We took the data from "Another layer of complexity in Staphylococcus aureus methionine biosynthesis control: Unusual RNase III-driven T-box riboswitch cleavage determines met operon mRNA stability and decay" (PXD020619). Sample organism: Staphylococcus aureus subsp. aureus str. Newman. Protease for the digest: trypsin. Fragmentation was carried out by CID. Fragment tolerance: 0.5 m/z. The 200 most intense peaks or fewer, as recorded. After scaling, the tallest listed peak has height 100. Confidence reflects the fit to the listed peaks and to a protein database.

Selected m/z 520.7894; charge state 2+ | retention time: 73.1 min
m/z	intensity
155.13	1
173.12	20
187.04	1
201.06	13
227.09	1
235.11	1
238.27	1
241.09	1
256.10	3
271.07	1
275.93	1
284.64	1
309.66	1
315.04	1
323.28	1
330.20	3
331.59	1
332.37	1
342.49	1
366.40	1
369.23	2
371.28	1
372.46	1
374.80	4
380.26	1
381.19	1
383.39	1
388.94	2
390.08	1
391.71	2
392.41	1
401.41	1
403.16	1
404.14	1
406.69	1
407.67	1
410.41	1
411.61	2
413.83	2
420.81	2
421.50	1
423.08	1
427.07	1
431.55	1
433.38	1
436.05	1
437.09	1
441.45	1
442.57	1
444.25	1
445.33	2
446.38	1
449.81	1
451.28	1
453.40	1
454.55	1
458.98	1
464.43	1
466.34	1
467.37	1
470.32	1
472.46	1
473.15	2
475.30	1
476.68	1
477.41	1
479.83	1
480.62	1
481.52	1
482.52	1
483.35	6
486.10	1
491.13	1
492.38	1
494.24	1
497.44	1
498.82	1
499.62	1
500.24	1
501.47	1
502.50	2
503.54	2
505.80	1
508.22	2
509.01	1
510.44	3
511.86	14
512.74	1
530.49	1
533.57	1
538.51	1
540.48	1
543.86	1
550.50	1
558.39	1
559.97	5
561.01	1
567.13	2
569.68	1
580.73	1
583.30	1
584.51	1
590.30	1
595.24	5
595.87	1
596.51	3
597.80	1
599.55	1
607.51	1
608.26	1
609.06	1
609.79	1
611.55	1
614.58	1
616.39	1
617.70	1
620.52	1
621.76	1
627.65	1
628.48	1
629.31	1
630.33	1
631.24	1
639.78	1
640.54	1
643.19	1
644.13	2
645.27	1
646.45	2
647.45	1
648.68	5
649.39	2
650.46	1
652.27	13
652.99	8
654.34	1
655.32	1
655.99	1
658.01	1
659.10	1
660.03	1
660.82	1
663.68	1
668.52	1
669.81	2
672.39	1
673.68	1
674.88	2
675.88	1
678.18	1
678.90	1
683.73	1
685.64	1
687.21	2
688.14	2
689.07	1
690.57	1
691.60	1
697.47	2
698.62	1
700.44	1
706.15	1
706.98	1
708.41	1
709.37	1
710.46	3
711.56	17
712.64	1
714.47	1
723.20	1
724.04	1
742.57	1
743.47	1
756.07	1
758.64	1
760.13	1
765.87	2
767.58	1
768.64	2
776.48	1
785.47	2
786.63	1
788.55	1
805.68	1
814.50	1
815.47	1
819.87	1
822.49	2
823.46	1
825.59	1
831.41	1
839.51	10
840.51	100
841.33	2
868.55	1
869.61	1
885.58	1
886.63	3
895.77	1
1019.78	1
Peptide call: SIEDLNITK(+8.01) (99%)
Modifications: a heavy SILAC label on K9 | Monoisotopic mass: 1039.5641 Da | Error: +0.2 ppm | Bonds covered: 6 of 8 | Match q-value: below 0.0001 | Taxon: Staphylococcus aureus | Precursor neutral mass: 1039.564 Da | Stretches of unproven order: S1-I2, N6-I7
Annotation: a2 = 173.12; b2 = 201.06; y2 = 256.10; b3 = 330.20; b4 = 445.33; y4 = 483.35; precursor-H2O++ = 511.86; y5 = 596.51; y6 = 711.56; y6 iso1 = 712.64; b7 = 785.47; b7 iso1 = 786.63; y7-H2O = 822.49; y7-H2O iso1 = 823.46; y7 = 840.51; y7 iso1 = 841.33; b8 = 886.63